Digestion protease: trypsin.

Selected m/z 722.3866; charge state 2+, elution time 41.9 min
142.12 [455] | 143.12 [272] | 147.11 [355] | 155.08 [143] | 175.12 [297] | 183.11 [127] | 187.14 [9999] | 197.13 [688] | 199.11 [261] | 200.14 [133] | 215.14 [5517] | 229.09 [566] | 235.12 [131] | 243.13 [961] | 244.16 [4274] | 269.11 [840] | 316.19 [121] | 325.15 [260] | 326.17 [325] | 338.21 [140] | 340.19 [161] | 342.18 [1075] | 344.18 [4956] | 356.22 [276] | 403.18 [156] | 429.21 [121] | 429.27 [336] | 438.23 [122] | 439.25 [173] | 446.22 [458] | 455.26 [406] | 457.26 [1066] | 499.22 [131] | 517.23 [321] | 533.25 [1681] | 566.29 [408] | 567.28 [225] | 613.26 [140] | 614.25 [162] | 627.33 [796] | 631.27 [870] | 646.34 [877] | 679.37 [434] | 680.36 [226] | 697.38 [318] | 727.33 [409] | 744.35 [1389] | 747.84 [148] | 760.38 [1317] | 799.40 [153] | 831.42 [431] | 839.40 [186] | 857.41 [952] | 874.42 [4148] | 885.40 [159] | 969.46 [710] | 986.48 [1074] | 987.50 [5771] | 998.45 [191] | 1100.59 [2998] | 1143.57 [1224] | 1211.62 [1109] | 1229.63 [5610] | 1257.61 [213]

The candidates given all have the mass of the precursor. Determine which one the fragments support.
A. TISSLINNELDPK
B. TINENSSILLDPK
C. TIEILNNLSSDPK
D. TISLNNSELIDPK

TIEILNNLSSDPK, candidate C. The matched b and y ions number 4 for A, 4 for B, 13 for C and 4 for D.

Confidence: very high
Fragment ions:
m/z 147.11: y1
m/z 244.16: y2
m/z 446.22: y4
m/z 533.25: y5
m/z 646.34: y6
m/z 760.38: y7
m/z 874.42: y8
m/z 987.50: y9
m/z 1100.59: y10
m/z 1229.63: y11
m/z 215.14: b2
m/z 344.18: b3
m/z 457.26: b4
m/z 429.21: y8-17^2
m/z 1211.62: y11-18
m/z 197.13: b2-18
m/z 326.17: b3-18
m/z 439.25: b4-18
m/z 187.14: a2
m/z 316.19: a3
m/z 429.27: a4
m/z 229.09: int. NN
m/z 243.13: int. IE
m/z 338.21: int. IEI-18
m/z 342.18: int. LNN
m/z 356.22: int. IEI
m/z 403.18: int. LSSD
m/z 455.26: int. ILNN